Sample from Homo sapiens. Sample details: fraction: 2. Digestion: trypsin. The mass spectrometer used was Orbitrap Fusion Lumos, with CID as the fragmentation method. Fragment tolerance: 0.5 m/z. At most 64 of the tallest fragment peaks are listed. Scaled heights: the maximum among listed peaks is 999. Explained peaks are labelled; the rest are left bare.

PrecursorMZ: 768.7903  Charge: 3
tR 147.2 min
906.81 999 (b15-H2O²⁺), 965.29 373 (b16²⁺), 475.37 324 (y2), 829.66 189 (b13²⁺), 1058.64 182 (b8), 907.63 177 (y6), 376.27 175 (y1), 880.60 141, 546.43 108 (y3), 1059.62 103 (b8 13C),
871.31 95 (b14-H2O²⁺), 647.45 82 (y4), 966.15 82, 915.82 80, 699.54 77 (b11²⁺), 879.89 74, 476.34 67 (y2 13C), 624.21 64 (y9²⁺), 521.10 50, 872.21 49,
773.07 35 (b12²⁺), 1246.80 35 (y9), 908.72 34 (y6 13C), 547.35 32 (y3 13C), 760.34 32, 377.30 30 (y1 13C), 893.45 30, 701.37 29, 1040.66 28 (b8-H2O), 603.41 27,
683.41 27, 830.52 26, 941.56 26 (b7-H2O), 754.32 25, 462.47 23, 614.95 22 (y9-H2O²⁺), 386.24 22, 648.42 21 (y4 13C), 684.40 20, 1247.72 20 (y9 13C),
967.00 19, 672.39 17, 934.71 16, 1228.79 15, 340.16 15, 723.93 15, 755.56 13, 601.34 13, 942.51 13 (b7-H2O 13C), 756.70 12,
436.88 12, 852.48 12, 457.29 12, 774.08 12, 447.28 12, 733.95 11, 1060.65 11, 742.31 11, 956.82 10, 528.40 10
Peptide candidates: {"(tmt)-TVNQVTSVPELFLTAVK(tmt)": "near certain, 99%"}
Modifications: a TMT 6/10/11-plex tag on the N-terminus and a TMT 6/10/11-plex tag on K17 | Chemical formula: C100[13C]8H180N22[15N]2O30 | Theoretical neutral mass: 2303.3506 Da | Intensity explained: 77% | Bond coverage: 7 of 16 | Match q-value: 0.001 | Protein: Presequence protease, mitochondrial (PITRM1, Q5JRX3) | Position in protein: 50-66 | Peptide ends: one end was not made by the enzyme